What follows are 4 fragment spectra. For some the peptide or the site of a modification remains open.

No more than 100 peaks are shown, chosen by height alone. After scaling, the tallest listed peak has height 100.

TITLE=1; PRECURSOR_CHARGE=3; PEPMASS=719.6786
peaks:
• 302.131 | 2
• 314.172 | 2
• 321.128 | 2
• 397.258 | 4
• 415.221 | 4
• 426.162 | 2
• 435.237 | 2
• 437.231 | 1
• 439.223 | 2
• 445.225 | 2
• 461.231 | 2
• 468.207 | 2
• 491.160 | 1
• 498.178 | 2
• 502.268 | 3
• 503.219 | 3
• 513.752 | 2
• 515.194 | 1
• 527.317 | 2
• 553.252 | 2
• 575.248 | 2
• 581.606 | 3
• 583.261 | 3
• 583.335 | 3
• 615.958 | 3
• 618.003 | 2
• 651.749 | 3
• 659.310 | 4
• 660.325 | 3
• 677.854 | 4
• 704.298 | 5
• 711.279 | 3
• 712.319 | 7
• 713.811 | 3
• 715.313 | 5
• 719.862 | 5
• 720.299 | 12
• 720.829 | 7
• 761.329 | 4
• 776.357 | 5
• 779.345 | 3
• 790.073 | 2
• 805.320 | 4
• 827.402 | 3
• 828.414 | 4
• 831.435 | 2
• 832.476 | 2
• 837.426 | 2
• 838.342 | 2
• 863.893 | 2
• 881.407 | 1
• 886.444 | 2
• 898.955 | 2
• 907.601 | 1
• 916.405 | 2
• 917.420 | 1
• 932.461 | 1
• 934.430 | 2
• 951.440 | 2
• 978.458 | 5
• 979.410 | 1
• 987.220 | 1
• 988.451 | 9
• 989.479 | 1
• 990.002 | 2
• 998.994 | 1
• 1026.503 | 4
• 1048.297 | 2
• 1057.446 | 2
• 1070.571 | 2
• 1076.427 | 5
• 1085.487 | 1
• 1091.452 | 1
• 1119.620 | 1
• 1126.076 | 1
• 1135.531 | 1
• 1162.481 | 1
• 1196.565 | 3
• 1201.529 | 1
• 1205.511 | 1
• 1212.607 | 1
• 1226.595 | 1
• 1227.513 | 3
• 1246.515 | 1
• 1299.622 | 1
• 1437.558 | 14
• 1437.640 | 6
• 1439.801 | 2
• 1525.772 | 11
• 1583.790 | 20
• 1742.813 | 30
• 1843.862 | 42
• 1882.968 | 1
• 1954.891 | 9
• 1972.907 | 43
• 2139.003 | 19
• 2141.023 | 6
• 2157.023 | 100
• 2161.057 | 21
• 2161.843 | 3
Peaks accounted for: 314.172 [b3+], 397.258 [y3+], 415.221 [b4+], 437.231 [int(WLH)], 513.752 [y8++], 527.317 [int(LK[hydroxyisobutyryl]QA)], 575.248 [b5+], 583.335 [y4+], 779.345 [b14-NH3++], 827.402 [y6+], 881.407 [y7-NH3+], 917.420 [b9+], 978.458 [y16-NH3++], 1026.503 [y8+], 1525.772 [y12+], 1742.813 [y14+], 1843.862 [y15+], 1954.891 [y16-H2O+], 1972.907 [y16+], 2157.023 [parent+]
Top hit: ALETC[Carbamidomethyl]GGDLK[hydroxyisobutyryl]QAEDWLHK [probable]

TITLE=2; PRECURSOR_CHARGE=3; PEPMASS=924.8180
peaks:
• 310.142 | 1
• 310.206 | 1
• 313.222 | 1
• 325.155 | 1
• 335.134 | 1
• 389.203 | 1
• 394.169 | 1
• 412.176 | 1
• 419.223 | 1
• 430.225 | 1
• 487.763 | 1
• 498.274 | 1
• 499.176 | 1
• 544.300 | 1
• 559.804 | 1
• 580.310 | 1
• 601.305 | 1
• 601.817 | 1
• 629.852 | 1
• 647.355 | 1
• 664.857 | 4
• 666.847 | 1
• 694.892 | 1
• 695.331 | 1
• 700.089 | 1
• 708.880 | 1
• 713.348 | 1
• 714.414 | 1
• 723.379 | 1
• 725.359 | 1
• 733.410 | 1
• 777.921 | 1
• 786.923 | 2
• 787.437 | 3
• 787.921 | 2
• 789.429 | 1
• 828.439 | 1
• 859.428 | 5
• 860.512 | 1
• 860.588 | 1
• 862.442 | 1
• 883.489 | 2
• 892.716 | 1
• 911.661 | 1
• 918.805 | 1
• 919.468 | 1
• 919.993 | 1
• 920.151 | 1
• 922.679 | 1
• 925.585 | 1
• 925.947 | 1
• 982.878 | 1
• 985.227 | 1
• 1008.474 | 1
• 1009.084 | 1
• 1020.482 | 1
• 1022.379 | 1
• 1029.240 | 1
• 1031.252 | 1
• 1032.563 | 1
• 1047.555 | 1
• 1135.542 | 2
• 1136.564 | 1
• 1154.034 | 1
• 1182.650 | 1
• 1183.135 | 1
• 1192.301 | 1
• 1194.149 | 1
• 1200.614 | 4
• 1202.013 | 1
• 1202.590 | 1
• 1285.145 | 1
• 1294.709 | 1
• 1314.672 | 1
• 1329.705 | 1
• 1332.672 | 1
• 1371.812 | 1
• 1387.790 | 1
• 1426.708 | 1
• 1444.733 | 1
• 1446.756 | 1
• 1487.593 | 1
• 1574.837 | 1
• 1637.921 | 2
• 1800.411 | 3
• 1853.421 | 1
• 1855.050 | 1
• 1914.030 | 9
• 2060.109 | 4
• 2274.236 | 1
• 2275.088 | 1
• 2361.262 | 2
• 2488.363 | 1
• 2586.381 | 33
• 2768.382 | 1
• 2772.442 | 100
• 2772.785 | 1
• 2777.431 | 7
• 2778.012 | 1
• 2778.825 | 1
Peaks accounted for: 310.142 [int(PPD)], 394.169 [b4-H2O+], 430.225 [y8++], 664.857 [y12++], 695.331 [b6-H2O+], 713.348 [b6+], 777.921 [b13-H2O++], 786.923 [b13++], 859.428 [y8+], 883.489 [y16++], 918.805 [parent-H2O+++], 1135.542 [b9+], 1200.614 [y11+], 1444.733 [b12+], 1637.921 [y15+], 1914.030 [b16+], 2060.109 [y18+], 2274.236 [y19+], 2361.262 [y20+], 2586.381 [y22+], 2772.442 [parent+]
Top hit: DAPQSK[hydroxyisobutyryl]FFQPVLKPMLPPDAFQGK [possible]

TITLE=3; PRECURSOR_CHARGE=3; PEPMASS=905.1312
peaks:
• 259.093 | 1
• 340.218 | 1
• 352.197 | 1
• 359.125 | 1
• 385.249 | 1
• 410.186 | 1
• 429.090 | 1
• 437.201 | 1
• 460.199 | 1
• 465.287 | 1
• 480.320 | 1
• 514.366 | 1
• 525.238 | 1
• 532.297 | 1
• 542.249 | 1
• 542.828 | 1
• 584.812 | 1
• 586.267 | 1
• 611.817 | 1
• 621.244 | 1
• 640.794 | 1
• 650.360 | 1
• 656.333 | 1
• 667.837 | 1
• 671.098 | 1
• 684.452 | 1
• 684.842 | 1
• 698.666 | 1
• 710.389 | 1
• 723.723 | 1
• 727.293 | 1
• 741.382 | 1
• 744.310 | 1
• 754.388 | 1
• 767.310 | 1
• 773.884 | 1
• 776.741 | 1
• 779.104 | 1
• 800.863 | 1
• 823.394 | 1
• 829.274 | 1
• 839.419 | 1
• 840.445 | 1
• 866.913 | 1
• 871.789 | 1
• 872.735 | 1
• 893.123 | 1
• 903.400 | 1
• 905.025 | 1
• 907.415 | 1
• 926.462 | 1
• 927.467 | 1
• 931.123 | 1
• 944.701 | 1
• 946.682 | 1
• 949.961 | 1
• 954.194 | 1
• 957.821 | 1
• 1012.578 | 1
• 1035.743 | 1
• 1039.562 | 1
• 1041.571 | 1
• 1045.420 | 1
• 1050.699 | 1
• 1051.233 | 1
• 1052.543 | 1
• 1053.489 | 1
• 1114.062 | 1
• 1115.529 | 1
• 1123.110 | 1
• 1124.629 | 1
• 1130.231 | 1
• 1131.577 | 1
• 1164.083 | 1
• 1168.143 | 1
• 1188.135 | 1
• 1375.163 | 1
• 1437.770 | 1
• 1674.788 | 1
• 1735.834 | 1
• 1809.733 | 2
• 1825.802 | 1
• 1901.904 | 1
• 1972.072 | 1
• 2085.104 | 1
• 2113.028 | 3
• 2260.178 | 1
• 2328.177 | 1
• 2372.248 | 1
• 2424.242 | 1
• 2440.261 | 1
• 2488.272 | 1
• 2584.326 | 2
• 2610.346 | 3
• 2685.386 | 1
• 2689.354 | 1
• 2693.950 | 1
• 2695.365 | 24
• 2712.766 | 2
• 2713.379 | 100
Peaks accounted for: 437.201 [b4-H2O+], 542.249 [b5+], 684.842 [y12-NH3++], 710.389 [y6+], 744.310 [b7+], 773.884 [b13++], 926.462 [y8+], 927.467 [y8+ isotope], 1039.562 [y9+], 1053.489 [b9-H2O+], 2085.104 [y17+], 2372.248 [y20+], 2584.326 [y22+], 2713.379 [parent+]
Top hit: EPDLSSDIK[hydroxyisobutyryl]EKFAQLSEEHGIVR [unlikely] or EPDLSSDIKEK[hydroxyisobutyryl]FAQLSEEHGIVR [unlikely]
Localization is not certain.

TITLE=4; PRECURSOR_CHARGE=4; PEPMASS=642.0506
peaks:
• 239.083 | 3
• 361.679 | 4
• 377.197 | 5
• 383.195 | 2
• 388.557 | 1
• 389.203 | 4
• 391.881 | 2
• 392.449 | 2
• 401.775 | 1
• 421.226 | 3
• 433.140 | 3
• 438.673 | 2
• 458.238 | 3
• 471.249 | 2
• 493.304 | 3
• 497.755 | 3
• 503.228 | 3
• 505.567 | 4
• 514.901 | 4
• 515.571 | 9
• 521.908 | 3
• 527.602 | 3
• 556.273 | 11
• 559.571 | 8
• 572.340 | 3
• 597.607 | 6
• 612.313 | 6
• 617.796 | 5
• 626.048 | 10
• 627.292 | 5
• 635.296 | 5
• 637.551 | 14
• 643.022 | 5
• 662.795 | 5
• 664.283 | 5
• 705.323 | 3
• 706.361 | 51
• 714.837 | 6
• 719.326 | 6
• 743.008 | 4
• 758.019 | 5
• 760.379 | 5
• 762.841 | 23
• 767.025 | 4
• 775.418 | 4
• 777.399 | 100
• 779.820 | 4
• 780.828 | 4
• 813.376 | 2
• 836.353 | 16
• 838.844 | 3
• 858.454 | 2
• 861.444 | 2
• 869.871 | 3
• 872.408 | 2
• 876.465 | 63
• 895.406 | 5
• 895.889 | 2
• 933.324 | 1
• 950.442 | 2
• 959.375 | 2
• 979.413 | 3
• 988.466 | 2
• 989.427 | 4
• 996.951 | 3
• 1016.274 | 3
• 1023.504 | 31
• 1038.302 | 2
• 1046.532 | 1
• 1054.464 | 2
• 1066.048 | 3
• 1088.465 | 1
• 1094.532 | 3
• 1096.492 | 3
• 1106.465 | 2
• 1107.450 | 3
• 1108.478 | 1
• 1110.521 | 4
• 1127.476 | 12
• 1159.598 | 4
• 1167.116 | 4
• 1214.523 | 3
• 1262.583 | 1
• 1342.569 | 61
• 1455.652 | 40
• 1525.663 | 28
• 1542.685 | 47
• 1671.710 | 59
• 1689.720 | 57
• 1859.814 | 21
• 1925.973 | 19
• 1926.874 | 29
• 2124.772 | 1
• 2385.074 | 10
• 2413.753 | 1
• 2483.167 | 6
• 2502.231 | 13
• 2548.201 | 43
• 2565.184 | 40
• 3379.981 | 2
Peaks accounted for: 389.203 [y6++], 514.901 [b13+++], 612.313 [y10++], 626.048 [parent-CH4SO++++], 637.551 [parent-H2O++++], 706.361 [y5+], 719.326 [b12-H2O++], 760.379 [y6-NH3+], 762.841 [b13-H2O++], 777.399 [y6+], 836.353 [b14-H2O++], 858.454 [y7-H2O+], 876.465 [y7+], 979.413 [b17-NH3++], 1023.504 [y8+], 1046.532 [y9-CH4SO+], 1108.478 [b9-H2O+], 1342.569 [b11+], 1455.652 [b12+], 1525.663 [b13-NH3+], 1542.685 [b13+], 1671.710 [b14-H2O+], 1689.720 [b14+], 1859.814 [b16+], 2565.184 [parent+]
Top hit: VHTVRDEEC[Carbamidomethyl]SELSM[Oxidation]VADK[hydroxyisobutyryl]TEK [possible]

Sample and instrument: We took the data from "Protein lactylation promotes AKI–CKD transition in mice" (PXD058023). In terms of species, the sample is from Mus musculus. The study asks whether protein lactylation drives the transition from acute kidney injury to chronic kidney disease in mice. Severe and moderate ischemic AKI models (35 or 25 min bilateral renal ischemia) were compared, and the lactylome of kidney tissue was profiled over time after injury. The sample was digested using trypsin. The mass spectrometer was timsTOF Pro. Peaks come from MaxQuant's processed lists, in which most multiply charged fragments are given as 1+.